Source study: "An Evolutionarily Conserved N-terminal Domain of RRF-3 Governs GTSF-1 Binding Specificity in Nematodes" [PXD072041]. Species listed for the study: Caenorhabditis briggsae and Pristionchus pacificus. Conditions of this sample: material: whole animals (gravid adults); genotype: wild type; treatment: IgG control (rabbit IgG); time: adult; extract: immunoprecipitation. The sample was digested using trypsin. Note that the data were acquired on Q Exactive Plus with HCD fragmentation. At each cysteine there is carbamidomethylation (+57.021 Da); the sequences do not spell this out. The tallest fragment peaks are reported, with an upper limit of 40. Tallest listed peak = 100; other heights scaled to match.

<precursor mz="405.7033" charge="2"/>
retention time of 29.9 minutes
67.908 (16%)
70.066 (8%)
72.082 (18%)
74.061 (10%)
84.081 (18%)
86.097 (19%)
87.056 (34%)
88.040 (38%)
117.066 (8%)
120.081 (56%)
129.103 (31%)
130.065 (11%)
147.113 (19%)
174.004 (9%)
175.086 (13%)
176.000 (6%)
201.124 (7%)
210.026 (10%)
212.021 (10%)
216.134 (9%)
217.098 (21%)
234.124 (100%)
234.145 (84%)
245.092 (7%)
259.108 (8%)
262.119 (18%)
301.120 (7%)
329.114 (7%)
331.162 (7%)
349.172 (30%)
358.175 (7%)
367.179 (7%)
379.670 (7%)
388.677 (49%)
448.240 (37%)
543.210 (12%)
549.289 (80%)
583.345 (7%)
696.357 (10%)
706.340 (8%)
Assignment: NFTVDSK (99%)
Mods: none
Formula: C35H55N9O13
Mass error: +0.1 ppm
Cleavages seen: 6 of 6
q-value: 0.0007
Residues whose order the peaks leave open: none
Explained peaks:
72.082	imm(V)
74.061	imm(T)
84.081	imm(K-NH3)
87.056	a1
88.040	imm(D)
120.081	imm(F)
129.103	y1-H2O
147.113	y1
201.124	internal TV
216.134	y2-H2O
234.124	a2
234.145	y2
245.092	b2-NH3
262.119	b2
331.162	y3-H2O
349.172	y3
448.240	y4
549.289	y5
696.357	y6